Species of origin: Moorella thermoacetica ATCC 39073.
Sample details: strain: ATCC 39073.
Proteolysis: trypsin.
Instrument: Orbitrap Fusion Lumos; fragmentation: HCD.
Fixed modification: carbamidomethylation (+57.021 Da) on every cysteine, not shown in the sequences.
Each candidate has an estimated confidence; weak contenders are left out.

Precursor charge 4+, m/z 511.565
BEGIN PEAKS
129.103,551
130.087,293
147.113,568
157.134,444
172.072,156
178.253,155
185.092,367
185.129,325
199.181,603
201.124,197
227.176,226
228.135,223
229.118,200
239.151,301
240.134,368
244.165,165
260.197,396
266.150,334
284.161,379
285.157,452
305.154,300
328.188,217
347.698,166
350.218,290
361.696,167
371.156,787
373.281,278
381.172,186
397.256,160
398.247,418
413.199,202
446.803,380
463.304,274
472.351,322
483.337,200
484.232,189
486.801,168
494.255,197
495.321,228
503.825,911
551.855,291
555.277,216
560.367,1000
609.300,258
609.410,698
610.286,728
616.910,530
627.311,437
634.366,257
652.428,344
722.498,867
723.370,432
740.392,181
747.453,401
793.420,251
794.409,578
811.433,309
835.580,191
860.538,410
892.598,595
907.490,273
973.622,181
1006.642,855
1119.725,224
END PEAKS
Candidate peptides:
- QKPGTDLALLNGLLHVIIK (prob. 99%)
Modifications: none
Chemical formula: C94H163N25O25
Calculated mass: 2042.2252 Da
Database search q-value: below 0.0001
Labelled peaks:
129.103	y1-H2O
130.087	y1-NH3
147.113	y1
157.134	int(LA-CO)
172.072	int(NG)
185.129	int(LA)
199.181	int(LL-CO)
201.124	int(DL-CO)
227.176	int(LL)
228.135	int(LN)
229.118	int(DL)
239.151	b2-H2O
240.134	b2-NH3
260.197	y2
285.157	int(LNG)
305.154	b6-H2O^2+
350.218	int(LHV)
361.696	b7-H2O^2+
371.156	int(PGTD)
373.281	y3
446.803	y8^2+
463.304	int(LLHV)
472.351	y4
503.825	y9^2+
551.855	y10-NH3^2+
555.277	int(PGTDLA)
560.367	y10^2+
609.300	b6-H2O
609.410	y5
610.286	b6-NH3
616.910	y11^2+
627.311	b6
652.428	y12^2+
722.498	y6
723.370	b7-NH3
740.392	b7
793.420	b8-H2O
794.409	b8-NH3
811.433	b8
835.580	y7
892.598	y8
907.490	b9-NH3
1006.642	y9
1119.725	y10